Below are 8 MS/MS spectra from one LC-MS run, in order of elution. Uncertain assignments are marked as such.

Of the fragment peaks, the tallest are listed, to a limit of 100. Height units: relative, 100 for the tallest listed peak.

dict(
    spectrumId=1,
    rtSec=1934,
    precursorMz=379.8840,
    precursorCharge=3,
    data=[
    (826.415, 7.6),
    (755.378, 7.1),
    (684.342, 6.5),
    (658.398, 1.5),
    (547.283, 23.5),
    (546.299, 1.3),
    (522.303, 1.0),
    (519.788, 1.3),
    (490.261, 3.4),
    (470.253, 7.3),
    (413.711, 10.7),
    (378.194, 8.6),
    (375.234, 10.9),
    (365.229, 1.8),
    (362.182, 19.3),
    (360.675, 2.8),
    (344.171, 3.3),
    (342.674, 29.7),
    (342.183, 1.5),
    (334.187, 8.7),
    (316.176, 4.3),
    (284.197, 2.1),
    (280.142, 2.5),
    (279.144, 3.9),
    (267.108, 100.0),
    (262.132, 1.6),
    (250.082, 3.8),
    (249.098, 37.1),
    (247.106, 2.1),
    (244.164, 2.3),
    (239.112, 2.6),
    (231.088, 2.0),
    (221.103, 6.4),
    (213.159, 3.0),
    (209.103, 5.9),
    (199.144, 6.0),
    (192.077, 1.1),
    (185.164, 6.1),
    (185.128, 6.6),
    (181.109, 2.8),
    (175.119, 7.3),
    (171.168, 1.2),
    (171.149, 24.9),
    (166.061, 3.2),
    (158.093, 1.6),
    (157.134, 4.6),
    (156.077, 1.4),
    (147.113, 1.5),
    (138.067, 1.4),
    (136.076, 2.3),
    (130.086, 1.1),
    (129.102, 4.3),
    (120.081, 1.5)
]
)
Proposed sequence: VVIAAHGN[+0.9840]SIR
Conf.: very high, 99%
Modifications: deamidation on N8
Molecular formula: C49H84N16O15
Backbone bonds with an ion: 9 of 10
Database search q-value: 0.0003
Taxon: Cupriavidus metallidurans
Peak identities: {"y_1": 175.119, "y_3": 375.234, "y_4": 490.261, "y_5": 547.283, "y_6": 684.342, "y_6^2": 342.674, "y_7": 755.378, "y_7^2": 378.194, "y_8": 826.415, "y_8^2": 413.711, "y_9^2": 470.253, "y_10^2": 519.788, "b_2": 199.144, "y_1-NH3": 158.093, "a_2": 171.149, "int AAH": 280.142, "int VIA": 284.197}

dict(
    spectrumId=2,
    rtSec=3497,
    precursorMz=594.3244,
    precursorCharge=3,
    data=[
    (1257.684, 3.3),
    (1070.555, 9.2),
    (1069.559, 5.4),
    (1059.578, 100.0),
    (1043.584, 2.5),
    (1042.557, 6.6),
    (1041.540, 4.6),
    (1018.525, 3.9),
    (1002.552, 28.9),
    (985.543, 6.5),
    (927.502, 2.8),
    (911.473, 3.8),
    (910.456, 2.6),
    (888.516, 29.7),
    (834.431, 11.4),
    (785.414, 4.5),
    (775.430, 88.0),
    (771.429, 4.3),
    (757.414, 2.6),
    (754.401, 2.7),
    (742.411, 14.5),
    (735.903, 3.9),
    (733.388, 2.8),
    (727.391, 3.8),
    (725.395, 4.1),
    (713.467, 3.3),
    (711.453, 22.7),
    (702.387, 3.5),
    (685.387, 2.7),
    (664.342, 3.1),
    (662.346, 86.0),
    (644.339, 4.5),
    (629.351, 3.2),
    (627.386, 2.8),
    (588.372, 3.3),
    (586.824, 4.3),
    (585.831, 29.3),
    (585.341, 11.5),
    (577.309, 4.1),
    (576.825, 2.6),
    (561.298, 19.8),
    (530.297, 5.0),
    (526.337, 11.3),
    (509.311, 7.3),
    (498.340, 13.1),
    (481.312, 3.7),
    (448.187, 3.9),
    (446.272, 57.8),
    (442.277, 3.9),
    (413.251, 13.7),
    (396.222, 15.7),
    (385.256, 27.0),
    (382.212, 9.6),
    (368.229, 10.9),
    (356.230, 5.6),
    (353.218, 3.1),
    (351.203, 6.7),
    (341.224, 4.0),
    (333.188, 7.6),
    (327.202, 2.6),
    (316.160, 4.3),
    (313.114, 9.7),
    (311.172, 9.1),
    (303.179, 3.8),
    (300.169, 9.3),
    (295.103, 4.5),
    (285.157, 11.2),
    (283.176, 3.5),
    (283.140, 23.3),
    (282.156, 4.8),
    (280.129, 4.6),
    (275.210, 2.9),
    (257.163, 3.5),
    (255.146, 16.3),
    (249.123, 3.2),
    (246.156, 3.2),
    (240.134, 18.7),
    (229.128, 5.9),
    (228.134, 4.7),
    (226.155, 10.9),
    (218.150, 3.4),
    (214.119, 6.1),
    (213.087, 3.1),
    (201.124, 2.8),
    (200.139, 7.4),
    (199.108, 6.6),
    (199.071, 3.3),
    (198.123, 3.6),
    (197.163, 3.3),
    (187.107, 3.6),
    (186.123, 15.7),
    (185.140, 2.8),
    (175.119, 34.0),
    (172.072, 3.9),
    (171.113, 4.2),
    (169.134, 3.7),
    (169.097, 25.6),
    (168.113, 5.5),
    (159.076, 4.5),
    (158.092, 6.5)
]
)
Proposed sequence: AAPAAAAPTPKPLKDTFN
Conf.: moderate, 70%
Lower-ranked matches: anything else - very low, 30%
Peak identities: {"y_2": 280.129, "y_7": 834.431, "y_9": 1059.578, "y_9^2": 530.297, "y_11": 1257.684, "y_11^2": 629.351, "y_14^2": 735.903, "y_15^2": 771.429, "b_3": 240.134, "b_4": 311.172, "b_5": 382.212, "y_9-NH3": 1042.557, "y_14-NH3^2": 727.391, "b_16-H2O^2": 742.411, "a_4": 283.176}

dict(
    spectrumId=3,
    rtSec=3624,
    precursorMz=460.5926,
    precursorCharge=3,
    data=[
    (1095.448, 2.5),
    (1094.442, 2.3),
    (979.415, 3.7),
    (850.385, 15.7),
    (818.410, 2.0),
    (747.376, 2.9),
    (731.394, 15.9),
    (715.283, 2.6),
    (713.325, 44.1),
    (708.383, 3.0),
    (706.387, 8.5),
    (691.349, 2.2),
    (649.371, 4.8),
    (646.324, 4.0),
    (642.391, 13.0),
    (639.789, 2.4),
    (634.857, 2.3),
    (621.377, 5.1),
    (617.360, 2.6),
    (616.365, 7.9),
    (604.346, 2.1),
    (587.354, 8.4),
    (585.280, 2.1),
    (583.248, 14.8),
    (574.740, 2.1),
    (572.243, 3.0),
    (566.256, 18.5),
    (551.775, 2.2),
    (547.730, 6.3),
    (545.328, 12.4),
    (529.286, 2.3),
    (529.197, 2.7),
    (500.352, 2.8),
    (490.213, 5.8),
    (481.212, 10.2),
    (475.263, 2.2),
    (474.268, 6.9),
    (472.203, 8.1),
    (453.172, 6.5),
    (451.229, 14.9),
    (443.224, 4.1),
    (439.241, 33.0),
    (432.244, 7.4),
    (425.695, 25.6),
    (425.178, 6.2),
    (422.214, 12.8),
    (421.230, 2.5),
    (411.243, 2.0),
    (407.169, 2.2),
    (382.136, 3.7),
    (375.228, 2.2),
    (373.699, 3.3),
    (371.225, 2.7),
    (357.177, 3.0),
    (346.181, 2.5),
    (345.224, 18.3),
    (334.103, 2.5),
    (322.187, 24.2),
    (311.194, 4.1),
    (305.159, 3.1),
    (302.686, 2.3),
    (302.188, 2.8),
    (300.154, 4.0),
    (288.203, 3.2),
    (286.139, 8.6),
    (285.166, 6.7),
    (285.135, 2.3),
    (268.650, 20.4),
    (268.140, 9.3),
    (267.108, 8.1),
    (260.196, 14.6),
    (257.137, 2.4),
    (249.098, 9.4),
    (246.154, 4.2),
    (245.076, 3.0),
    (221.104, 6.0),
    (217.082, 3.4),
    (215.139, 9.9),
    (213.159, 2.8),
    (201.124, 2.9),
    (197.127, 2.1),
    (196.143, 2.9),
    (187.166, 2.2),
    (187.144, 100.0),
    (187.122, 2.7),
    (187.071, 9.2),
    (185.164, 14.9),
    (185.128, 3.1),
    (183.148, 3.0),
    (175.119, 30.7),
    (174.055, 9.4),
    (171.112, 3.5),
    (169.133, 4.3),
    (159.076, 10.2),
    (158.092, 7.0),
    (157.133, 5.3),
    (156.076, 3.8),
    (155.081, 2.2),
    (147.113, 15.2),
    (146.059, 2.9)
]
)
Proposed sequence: QRPGPLN[+0.9840]ALGDIK
Conf.: very high, 99%
Modifications: deamidation on N7
Molecular formula: C60H102N18O19
Backbone bonds with an ion: 9 of 12
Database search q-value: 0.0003
Taxon: Cupriavidus metallidurans
Peak identities: {"y_1": 147.113, "y_2": 260.196, "y_4": 432.244, "y_5": 545.328, "y_6": 616.365, "y_7": 731.394, "b_2": 285.166, "b_4": 439.241, "b_5^2": 268.650, "b_6": 649.371, "b_2-NH3": 268.140, "b_4-H2O": 421.230, "b_4-NH3": 422.214, "b_7-NH3": 747.376, "b_7-H2O^2": 373.699, "b_8-NH3": 818.410, "a_4": 411.243, "int LGD": 286.139, "int LN[+0.9840]A": 300.154, "int N[+0.9840]ALG": 357.177}

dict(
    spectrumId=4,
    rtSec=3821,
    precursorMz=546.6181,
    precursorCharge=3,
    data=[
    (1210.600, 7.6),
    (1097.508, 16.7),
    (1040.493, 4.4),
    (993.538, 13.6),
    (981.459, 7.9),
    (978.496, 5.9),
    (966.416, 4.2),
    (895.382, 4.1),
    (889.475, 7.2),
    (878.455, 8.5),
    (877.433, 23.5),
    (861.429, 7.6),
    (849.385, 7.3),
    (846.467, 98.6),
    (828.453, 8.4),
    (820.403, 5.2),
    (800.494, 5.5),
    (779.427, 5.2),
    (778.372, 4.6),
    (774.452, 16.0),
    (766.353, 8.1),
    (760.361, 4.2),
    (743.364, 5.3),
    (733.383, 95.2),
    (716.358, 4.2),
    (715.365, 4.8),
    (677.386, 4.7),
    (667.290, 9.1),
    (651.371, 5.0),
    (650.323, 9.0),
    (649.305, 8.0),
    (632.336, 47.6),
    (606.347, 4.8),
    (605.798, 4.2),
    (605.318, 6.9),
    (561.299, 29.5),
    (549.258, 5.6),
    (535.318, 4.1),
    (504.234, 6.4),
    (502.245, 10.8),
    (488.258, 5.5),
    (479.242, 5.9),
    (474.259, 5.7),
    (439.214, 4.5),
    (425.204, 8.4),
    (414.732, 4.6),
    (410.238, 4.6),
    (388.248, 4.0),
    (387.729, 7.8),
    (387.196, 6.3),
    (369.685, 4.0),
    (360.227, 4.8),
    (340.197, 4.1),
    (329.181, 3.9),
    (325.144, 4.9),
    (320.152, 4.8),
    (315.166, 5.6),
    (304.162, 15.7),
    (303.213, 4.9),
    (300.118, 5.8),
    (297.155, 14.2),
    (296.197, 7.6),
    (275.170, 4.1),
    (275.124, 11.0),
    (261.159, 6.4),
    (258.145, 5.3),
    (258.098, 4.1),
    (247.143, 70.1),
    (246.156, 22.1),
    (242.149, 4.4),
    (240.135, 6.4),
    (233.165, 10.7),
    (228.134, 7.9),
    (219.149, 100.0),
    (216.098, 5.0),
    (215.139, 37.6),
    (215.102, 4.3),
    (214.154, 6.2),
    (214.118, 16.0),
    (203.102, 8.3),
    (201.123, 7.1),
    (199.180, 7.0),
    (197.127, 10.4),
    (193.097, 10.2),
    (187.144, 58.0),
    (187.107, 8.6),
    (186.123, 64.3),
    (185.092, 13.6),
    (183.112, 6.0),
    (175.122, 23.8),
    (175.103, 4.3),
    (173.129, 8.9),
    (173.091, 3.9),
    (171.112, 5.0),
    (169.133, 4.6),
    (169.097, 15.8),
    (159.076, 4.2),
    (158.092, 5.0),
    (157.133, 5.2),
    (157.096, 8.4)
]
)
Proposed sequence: NVTIIGYGSQGHAHAL
Conf.: very high, 99%
Modifications: none
Molecular formula: C72H112N22O22
Backbone bonds with an ion: 10 of 15
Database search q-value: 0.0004
Taxon: Cupriavidus metallidurans
Peak identities: {"y_3": 340.197, "y_6": 605.318, "y_7": 733.383, "y_8": 820.403, "y_9": 877.433, "y_9^2": 439.214, "y_10": 1040.493, "y_11": 1097.508, "y_11^2": 549.258, "y_12": 1210.600, "y_12^2": 605.798, "b_2": 214.118, "b_3": 315.166, "y_7-NH3": 716.358, "b_3-H2O": 297.155, "b_4-H2O": 410.238, "a_2": 186.123}

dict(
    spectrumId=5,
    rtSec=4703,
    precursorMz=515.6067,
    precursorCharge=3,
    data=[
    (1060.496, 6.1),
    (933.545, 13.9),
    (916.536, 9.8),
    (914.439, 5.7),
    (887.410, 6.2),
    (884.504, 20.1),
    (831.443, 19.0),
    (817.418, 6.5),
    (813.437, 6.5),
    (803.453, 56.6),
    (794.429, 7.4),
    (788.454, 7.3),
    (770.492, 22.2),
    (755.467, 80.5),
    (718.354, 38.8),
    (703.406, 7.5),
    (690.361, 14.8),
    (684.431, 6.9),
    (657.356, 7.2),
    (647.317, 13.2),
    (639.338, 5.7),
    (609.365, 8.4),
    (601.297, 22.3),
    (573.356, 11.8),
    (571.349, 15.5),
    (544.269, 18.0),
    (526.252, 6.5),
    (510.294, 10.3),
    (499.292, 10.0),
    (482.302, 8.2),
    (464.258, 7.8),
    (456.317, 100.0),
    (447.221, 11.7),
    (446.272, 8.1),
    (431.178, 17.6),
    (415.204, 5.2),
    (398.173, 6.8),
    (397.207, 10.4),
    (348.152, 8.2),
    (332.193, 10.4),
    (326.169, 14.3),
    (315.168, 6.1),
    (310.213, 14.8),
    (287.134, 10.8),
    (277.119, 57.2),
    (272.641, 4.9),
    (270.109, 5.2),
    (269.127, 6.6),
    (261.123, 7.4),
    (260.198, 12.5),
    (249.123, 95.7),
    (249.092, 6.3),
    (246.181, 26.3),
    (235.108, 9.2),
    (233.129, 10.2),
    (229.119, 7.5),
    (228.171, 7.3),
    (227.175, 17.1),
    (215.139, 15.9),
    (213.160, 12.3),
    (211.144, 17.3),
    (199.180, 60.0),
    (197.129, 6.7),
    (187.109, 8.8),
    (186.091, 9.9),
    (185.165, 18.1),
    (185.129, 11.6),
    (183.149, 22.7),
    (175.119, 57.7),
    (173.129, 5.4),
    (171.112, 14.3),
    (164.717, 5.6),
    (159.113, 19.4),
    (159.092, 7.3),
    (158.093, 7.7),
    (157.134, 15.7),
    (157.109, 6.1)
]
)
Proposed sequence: RDEVFAIIGPN[+0.9840]GAGK
Conf.: high, 85%
Lower-ranked matches: anything else - very low, 15%
Modifications: deamidation on N11
Molecular formula: C68H109N19O22
Backbone bonds with an ion: 7 of 14
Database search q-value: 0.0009
Taxon: Cupriavidus metallidurans
Peak identities: {"y_4": 332.193, "y_5": 447.221, "y_6": 544.269, "y_6^2": 272.641, "y_7": 601.297, "b_5": 647.317, "b_6": 718.354, "b_7": 831.443, "y_2-NH3": 187.109, "y_4-NH3": 315.168, "b_7-H2O": 813.437, "b_8-NH3^2": 464.258, "a_6": 690.361}

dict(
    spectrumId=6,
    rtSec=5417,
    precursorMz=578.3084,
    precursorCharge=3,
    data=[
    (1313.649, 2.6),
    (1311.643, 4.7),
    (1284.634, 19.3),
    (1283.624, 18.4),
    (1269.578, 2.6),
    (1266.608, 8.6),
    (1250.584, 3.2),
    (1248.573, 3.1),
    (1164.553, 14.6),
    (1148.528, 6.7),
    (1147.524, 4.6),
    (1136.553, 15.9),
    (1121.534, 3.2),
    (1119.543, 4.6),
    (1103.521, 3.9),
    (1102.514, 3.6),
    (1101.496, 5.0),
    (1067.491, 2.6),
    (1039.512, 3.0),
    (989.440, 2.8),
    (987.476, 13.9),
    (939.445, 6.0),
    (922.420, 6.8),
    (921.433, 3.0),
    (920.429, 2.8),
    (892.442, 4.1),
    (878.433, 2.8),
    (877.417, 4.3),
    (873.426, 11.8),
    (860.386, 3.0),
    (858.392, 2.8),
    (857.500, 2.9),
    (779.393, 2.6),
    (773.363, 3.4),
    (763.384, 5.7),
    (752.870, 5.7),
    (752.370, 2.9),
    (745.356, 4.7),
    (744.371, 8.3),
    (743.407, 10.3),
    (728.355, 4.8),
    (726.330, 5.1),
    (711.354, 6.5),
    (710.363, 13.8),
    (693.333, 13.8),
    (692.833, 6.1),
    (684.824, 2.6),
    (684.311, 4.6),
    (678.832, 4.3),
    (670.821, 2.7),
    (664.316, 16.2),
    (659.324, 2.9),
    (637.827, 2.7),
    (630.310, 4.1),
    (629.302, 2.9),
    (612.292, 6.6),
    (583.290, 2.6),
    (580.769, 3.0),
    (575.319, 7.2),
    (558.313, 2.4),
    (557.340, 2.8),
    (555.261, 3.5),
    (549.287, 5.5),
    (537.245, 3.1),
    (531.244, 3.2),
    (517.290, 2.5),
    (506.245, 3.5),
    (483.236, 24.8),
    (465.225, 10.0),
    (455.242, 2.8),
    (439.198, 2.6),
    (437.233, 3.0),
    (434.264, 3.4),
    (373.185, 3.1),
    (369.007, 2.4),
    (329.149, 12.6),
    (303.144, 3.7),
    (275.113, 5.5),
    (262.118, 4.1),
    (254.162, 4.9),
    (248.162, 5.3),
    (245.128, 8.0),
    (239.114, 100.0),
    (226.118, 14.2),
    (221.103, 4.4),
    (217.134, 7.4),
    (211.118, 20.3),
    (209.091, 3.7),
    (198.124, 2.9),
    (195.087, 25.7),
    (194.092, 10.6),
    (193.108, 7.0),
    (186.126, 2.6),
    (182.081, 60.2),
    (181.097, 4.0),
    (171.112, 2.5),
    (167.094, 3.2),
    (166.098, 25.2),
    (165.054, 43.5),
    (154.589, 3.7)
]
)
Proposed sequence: GELKFPAINVN[+0.9840]DSVTK
Conf.: high, 90%
Modifications: deamidation on N11
Molecular formula: C77H125N19O26
Backbone bonds with an ion: 8 of 15
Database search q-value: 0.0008
Taxon: Cupriavidus metallidurans
Peak identities: {"y_2": 248.162, "y_4": 434.264, "y_5": 549.287, "y_6": 664.316, "y_7": 763.384, "y_8": 877.417, "b_5": 575.319, "b_7": 743.407, "y_7-H2O^2": 373.185}

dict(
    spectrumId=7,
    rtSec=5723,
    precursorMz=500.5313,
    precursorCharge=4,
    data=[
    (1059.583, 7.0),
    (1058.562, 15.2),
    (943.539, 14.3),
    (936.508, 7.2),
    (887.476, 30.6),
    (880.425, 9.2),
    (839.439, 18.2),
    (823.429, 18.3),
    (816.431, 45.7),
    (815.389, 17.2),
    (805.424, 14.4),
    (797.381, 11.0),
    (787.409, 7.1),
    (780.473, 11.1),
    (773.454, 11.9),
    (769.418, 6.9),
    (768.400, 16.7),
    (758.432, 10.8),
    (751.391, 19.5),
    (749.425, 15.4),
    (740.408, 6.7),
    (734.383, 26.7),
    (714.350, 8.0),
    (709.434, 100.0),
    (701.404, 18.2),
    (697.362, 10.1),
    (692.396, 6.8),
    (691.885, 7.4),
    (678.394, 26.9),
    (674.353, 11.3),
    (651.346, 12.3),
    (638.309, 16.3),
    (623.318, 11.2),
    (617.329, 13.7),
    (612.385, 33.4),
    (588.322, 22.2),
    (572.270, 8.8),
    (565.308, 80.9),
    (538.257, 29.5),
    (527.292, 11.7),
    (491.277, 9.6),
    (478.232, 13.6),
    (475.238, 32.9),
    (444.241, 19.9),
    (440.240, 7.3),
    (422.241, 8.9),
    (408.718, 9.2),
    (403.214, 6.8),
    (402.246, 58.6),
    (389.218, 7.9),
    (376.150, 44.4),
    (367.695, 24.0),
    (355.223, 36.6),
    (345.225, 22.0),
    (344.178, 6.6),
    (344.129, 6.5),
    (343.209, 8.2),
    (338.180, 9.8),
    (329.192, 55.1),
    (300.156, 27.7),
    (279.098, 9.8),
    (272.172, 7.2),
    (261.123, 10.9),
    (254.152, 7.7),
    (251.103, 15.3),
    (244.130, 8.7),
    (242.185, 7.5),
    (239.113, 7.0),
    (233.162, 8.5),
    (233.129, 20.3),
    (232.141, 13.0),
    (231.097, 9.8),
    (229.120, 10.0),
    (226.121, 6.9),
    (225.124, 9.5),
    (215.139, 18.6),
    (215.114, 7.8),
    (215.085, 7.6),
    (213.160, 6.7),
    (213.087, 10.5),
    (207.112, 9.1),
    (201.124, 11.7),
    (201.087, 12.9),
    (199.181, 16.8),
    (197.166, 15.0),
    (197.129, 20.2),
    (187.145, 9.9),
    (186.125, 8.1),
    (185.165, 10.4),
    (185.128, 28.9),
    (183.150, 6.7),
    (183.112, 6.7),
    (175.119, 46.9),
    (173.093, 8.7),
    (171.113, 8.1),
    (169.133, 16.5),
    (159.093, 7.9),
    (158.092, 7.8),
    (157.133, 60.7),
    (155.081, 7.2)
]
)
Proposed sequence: KLPYDPVKDYAPLT[-18.0106]ALGR
Conf.: high, 85%
Lower-ranked matches: anything else - very low, 15%
Modifications: dehydration on T14
Molecular formula: C94H147N23O25
Backbone bonds with an ion: 10 of 17
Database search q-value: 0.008
Taxon: Cupriavidus metallidurans
Peak identities: {"y_1": 175.119, "y_2": 232.141, "y_3": 345.225, "y_6": 612.385, "y_7": 709.434, "y_7^2": 355.223, "y_8": 780.473, "y_9": 943.539, "y_10": 1058.562, "y_13^2": 691.885, "y_16^4": 440.240, "b_2": 242.185, "b_5": 617.329, "y_1-NH3": 158.092, "y_2-NH3": 215.114, "y_14-H2O^2": 740.408, "b_6-NH3": 697.362, "int PYD": 376.150, "int KDYA": 478.232, "int PYDPV": 572.270, "int PVKDYA": 674.353}

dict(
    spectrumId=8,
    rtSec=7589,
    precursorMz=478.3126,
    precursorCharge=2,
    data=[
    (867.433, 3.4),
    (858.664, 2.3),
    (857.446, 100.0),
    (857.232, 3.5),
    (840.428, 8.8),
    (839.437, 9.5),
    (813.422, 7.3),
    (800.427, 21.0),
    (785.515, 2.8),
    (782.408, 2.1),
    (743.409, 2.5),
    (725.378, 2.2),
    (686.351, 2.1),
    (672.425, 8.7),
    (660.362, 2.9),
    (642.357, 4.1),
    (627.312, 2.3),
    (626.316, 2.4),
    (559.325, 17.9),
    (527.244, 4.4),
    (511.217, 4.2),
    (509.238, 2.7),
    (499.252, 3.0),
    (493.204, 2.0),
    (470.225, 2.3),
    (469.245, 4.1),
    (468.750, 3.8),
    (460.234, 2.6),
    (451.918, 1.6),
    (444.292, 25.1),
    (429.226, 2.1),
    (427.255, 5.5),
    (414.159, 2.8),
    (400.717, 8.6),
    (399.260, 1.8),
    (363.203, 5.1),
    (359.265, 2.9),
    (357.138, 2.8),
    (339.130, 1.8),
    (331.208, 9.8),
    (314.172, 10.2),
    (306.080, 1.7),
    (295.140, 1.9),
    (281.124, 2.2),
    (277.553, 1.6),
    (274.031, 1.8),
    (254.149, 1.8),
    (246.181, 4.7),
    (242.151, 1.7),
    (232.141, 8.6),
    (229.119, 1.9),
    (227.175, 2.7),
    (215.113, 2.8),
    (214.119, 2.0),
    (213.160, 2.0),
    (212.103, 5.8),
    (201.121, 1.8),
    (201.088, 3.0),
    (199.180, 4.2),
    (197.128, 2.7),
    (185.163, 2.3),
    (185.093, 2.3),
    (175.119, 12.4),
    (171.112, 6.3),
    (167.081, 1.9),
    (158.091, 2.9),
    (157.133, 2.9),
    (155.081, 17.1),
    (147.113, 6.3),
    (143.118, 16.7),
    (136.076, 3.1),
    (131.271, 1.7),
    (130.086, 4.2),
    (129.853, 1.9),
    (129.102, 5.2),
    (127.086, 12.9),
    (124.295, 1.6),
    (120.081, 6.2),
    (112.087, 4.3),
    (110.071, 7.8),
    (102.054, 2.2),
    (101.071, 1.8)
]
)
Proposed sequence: GLILAEIVK
Conf.: moderate, 70%
Lower-ranked matches: anything else - very low, 30%
Peak identities: {"y_1": 147.113, "y_2": 246.181, "y_3": 359.265, "y_6": 672.425, "y_7": 785.515, "b_2": 171.112, "y_1-H2O": 129.102, "y_1-NH3": 130.086, "a_2": 143.118, "immonium E": 102.054}

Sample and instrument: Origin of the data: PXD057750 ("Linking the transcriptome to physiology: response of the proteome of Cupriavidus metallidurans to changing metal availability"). The material is from Cupriavidus metallidurans CH34. Recorded for this sample: medium: Tris-buffered mineral salt medium with sodium gluconate. Digestion was done with trypsin. Acquired on Orbitrap Exploris 480 with HCD.